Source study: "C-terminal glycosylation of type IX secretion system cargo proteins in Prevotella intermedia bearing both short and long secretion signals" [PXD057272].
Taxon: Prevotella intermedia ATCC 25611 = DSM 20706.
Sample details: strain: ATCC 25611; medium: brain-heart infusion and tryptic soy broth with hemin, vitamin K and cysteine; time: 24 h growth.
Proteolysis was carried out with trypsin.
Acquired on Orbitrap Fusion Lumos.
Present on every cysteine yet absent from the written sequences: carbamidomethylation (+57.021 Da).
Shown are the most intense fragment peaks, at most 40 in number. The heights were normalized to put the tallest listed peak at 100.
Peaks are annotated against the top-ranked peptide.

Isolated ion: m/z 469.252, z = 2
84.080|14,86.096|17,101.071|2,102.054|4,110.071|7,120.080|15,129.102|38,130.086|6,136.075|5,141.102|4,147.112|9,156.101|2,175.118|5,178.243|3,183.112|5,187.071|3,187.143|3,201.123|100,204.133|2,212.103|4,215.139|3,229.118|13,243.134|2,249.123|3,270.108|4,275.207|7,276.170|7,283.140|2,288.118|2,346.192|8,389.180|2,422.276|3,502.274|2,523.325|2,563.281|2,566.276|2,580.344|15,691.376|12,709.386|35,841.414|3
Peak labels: 147.112 [y1]; 275.207 [y2]; 422.276 [y3]; 523.325 [y4]; 580.344 [y5]; 709.386 [y6]; 229.118 [b2]; 129.102 [y1-H2O]; 130.086 [y1-NH3]; 691.376 [y6-H2O]; 346.192 [y6-H2O++]; 201.123 [a2]; 187.071 [internal-EG]; 215.139 [internal-IE-CO]; 243.134 [internal-IE]; 249.123 [internal-TF]; 270.108 [internal-EGT-H2O]; 276.170 [internal-FK]; 288.118 [internal-EGT]; 84.080 [immonium K-NH3]; 86.096 [immonium L/I]; 102.054 [immonium E]; 120.080 [immonium F]
Putative peptide: DIEGTFKK
Match probability: 0.99
Modifications: none | Elemental formula: C42H68N10O14 | Share of listed intensity explained: 86% | Measured neutral mass: 936.489 Da